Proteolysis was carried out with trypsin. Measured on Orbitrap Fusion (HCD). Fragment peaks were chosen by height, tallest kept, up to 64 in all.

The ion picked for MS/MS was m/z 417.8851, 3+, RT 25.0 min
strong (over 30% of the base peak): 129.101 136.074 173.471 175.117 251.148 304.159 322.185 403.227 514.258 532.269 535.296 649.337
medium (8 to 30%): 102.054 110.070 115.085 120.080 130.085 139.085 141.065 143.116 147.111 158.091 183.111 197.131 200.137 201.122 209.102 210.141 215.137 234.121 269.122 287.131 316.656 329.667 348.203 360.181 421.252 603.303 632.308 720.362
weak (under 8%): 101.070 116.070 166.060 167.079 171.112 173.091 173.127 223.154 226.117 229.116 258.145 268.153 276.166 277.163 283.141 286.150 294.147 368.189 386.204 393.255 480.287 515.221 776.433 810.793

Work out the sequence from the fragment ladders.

The precursor is at m/z 417.8851, its charge is 3+, and its neutral mass is 1250.633 Da.

Take water plus a proton (19.018) as the start and read the y series from the C-terminus:
y1 175.117: +156.099 = R
y2 304.159: +129.042 = E
y3 403.227: +99.068 = V
y4 532.269: +129.042 = E
y5 603.303: +71.034 = A
From the last y ion up to MH+: 648.34 = a gap, left open

b series from the N-terminal end, starting value H+ (1.007):
b2 251.148: +250.141 = a mass that would fit H + L/I
b3 322.185: +71.037 = A
b4 421.252: +99.067 = V
b5 535.296: +114.044 = N
b6 649.337: +114.041 = N

Reading, N- to C-terminus: [250.141]AVNNAEVER (unresolved stretches are given as masses).

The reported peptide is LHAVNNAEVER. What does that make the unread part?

Gap 250.141 -> LH (250.143)
The whole peptide comes to 1250.637 Da, against 1250.633 measured.

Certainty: 99%
Peak assignments: y3 = 403.227; y1 = 175.117; y4 = 532.269; b3 = 322.185; b2 = 251.148; y4-H2O = 514.258; b6 = 649.337; b5 = 535.296; y2 = 304.159; imm(H) = 110.070; int. AV-CO = 143.116; b4 = 421.252; imm(E) = 102.054; int. EV-CO = 201.122; y2-NH3 = 287.131; y1-NH3 = 158.091; b6-NH3 = 632.308; y5 = 603.303; b6-NH3²⁺ = 316.656; int. HA = 209.102; a2 = 223.154; y2-H2O = 286.150; int. EV = 229.116; y3-NH3 = 386.204; a4 = 393.255; int. AV = 171.112; b5²⁺ = 268.153